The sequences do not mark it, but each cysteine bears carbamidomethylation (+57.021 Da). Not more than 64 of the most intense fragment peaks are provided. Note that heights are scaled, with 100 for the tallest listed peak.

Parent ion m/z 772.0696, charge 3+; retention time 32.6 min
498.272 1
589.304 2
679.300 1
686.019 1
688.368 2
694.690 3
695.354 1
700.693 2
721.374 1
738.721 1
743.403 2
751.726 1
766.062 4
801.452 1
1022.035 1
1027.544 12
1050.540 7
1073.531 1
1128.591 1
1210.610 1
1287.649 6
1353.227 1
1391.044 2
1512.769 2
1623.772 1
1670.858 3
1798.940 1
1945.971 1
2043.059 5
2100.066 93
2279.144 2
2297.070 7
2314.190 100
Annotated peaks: y5 at 589.304; y6 +V at 688.368; y7 +L at 801.452; y9 +PE at 1027.544; y10 +T at 1128.591; y15 at 1670.858; y16 +Q at 1798.940; y17 +F at 1945.971; y18 +P at 2043.059; y18^2+ at 1022.035; y19 +G at 2100.066; y19^2+ at 1050.540; y19^3+ at 700.693; b12 at 1287.649; b5-H2O at 498.272; precursor-H2O^3+ at 766.062
Peptide: TIGPFQDALDKTPELVEQANK (confident)
Error: +0.7 ppm; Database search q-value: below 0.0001; Precursor neutral mass: 2313.187 Da; Order not fixed by the main ion series: T1-I2, D7-K11, P13-E14, E17-K21

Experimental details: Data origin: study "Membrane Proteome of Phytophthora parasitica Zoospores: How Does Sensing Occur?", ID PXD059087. Organism of origin: Phytophthora nicotianae. The sample: material: zoospore flagella membrane fraction; time: zoospore stage; medium: V8 liquid medium, then 2% water agar for 7 days, zoospores released in water; extract: membrane-enriched (Mem-PER), SDS-PAGE gel band in-gel tryptic digest. Proteins were digested with trypsin. Source instrument: timsTOF Pro.